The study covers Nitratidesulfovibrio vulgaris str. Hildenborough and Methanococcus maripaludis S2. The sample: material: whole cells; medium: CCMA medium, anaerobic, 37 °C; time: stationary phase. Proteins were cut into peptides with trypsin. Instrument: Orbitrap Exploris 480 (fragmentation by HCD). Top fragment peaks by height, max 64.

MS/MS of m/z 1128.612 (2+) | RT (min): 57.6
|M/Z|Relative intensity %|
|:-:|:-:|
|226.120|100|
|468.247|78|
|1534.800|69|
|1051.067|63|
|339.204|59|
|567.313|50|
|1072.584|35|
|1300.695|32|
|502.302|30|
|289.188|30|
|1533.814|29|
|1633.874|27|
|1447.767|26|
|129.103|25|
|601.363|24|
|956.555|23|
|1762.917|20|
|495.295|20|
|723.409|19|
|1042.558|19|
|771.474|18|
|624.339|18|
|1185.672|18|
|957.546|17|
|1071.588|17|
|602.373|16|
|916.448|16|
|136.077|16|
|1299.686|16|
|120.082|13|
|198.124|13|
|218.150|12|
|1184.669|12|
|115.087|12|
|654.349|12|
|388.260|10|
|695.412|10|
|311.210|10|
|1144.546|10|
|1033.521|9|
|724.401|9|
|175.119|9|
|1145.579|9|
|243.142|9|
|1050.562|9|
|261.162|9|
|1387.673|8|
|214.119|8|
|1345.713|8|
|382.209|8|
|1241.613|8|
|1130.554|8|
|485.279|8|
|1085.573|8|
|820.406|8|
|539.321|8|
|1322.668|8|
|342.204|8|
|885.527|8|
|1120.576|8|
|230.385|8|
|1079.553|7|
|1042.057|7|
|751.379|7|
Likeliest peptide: GVPQIEVSFDIDANGIVNVAAK - 90%
Mods: none
Elemental formula: C100H162N26O33
Share of listed intensity explained: 47%
Backbone bonds with an ion: 16 of 21
From protein: Chaperone protein DnaK (dnaK, Q72DW8)
Location: 463-484
Taxon: Nitratidesulfovibrio vulgaris
Order not shown by the fragments: G1-V2, P3-Q4, S8-F9, G15-I16, A21-K22
Peak annotations: {"internal-PQIE": 468.247, "internal-PQI": 339.204, "internal-PQIEV": 567.313, "y_5": 502.302, "y_3": 289.188, "y_15": 1533.814, "a_2": 129.103, "y_6": 601.363, "y_10": 956.555, "b_5": 495.295, "b_7": 723.409, "y_8": 771.474, "b_6": 624.339, "y_12 iso1": 1185.672, "y_11": 1071.588, "y_13": 1299.686, "immonium F": 120.082, "y_2": 218.150, "y_12": 1184.669, "internal-PQIEVS": 654.349, "y_4": 388.260, "a_7": 695.412, "y_20^2": 1050.562, "b_4": 382.209, "y_5-17": 485.279, "internal-IEV": 342.204, "y_9": 885.527, "y_20-17^2": 1042.057}